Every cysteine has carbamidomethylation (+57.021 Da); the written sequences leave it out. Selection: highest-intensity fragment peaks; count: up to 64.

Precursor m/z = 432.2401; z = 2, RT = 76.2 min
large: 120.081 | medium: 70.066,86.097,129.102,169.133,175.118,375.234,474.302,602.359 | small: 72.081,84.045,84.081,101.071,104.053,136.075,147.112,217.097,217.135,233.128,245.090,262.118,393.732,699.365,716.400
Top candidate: FNQVSLR, confident, 99%
Mods: none
Chemical formula: C38H62N12O11
Calculated mass: 862.4661 Da
Share of listed intensity explained: 70%
Bond coverage: 5 of 6
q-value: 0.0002
From protein: DUF541 domain-containing protein (PP_0886, Q88PG4)
Precursor neutral mass: 862.466 Da
Matched peaks: 72.081 -> imm V, 84.045 -> imm Q-NH3, 86.097 -> imm L/I, 101.071 -> imm Q, 120.081 -> imm F, 175.118 -> y1, 245.090 -> b2-NH3, 262.118 -> b2, 375.234 -> y3, 474.302 -> y4, 602.359 -> y5, 716.400 -> y6

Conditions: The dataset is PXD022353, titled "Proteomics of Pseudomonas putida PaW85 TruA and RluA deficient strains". The origin of the sample is Pseudomonas putida KT2440. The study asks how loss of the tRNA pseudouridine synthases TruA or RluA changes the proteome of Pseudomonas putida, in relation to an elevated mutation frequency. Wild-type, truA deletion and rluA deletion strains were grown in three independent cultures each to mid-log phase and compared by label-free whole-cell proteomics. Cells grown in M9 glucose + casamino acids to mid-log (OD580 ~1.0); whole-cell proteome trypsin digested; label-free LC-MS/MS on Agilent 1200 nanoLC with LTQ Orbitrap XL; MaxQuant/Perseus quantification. Conditions of this sample: strain: PaW85 (KT2440 isogenic); material: whole cells; genotype: rluA deletion; medium: M9 glucose + casamino acids; time: mid-log phase. The proteins had been digested by trypsin. For these measurements the instrument was LTQ Orbitrap XL.